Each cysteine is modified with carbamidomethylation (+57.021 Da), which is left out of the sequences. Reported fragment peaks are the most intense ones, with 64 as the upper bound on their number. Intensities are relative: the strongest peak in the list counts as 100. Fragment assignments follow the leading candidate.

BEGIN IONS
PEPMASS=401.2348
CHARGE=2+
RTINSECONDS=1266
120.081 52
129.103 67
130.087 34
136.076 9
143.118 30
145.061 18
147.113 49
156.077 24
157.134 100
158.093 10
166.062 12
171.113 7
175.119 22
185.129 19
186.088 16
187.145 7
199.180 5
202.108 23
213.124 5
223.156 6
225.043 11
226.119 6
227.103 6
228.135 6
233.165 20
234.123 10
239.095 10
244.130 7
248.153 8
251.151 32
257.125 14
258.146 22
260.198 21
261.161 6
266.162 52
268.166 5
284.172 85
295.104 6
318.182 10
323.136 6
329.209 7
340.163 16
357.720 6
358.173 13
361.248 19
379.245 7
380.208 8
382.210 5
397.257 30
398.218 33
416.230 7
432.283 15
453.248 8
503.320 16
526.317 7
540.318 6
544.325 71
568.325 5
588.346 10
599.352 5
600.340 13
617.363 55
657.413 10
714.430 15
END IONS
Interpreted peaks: immonium F (120.081) | y1-H2O (129.103) | y1-NH3 (130.087) | b2 (145.061) | y1 (147.113) | b3 (258.146) | y2-H2O (266.162) | y2 (284.172) | internal GLF (318.182) | y5^2+ (329.209) | y6^2+ (357.720) | y3-H2O (379.245) | y3 (397.257) | internal FIH (398.218) | y4-H2O (526.317) | y4 (544.325) | y5 (657.413) | y6 (714.430)
Top hit: SGLFIHK
Reliability: confident
Chemical formula: C38H60N10O9
Explained intensity: 46%
Cleavages seen: 6 of 6
Measured neutral mass: 800.455 Da
Residues the ladder does not order: none

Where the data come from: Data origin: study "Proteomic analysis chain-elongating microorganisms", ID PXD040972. A chain-elongating enrichment culture dominated by Clostridium kluyveri was grown in batch bioreactors with ethanol as the only substrate (or with added acetate or butyrate) to test whether the catabolic stoichiometry shifts, for example to direct ethanol-to-hexanoate conversion. Whole-cell shotgun proteomics compared biomass from the inoculum with samples taken at the start of later metabolic phases of the ethanol-only batch, each injected in technical replicate. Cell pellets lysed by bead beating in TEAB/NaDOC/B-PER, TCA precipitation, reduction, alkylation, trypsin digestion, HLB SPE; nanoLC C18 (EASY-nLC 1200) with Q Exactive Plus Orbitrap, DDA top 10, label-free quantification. The sample: organism: Clostridium kluyveri-dominated enrichment culture; material: cell pellet; medium: mineral medium. Protease: trypsin. The peptide ions were fragmented by HCD.